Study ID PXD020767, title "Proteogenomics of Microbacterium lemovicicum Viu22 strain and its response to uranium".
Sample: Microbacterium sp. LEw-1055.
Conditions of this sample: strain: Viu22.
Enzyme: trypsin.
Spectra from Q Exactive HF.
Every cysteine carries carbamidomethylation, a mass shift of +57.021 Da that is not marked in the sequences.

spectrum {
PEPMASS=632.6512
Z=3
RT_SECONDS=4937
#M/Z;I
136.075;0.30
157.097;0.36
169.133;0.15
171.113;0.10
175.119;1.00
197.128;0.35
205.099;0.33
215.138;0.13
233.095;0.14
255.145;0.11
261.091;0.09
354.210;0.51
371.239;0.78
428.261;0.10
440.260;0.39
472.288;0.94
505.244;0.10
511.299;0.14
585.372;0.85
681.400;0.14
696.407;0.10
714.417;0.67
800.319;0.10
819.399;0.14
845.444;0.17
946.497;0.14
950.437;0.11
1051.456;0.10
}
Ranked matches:
#1 KPPYFEGMTMELTPVR - almost certain, 99%
Formula: C86H134N20O24S2 | Calculated mass: 1894.9321 Da | Share of listed intensity explained: 82% | Backbone bonds with an ion: 8 of 15 | Precursor neutral mass: 1894.932 Da | Residues the ladder does not order: K1-G7, P14-V15
Annotation:
immonium Y	136.08
int PV-CO	169.13
y1	175.12
int PV	197.13
int MT-CO	205.10
int LT	215.14
int MT	233.10
int ME	261.09
y3-NH3	354.21
y3	371.24
y4	472.29
int PPYF	505.24
y5	585.37
y6-H2O	696.41
y6	714.42
b7	819.40
y7	845.44
y8	946.50
b8	950.44